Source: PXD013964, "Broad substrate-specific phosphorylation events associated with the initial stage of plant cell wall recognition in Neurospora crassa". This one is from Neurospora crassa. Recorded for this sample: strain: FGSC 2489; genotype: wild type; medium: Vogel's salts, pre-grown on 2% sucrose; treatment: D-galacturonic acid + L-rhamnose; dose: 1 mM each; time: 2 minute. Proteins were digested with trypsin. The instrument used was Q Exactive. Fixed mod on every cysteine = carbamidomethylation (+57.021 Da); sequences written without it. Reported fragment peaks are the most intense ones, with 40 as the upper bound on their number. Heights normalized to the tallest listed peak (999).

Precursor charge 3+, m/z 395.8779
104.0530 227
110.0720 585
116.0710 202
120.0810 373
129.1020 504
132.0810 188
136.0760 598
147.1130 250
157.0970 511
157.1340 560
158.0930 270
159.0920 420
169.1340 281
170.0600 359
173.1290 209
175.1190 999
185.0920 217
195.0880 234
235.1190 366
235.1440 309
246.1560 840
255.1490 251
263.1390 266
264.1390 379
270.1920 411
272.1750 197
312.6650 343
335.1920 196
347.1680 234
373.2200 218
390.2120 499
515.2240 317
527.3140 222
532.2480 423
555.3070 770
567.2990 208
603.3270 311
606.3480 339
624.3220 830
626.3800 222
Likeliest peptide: RLPMGVNAGDR
Estimated confidence: 0.99
Mods: none | Molecular formula: C48H84N18O15S | Explained intensity: 26% | Bond coverage: 5 of 10 | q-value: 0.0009 | Protein: Chaperonin (NCU04334, Q7RX42) | Position in protein: 62-72 | Organism: Neurospora crassa | Measured neutral mass: 1184.612 Da | Residues the ladder does not order: R1-L2, P3-G5, N7-A8, G9-D10
Ion assignments:
* 175.1190 = y1
* 555.3070 = b5
* 532.2480 = y5
* 270.1920 = b2
* 515.2240 = y5-NH3
* 158.0930 = y1-NH3
* 347.1680 = y3
* 104.0530 = M immonium
* 527.3140 = a5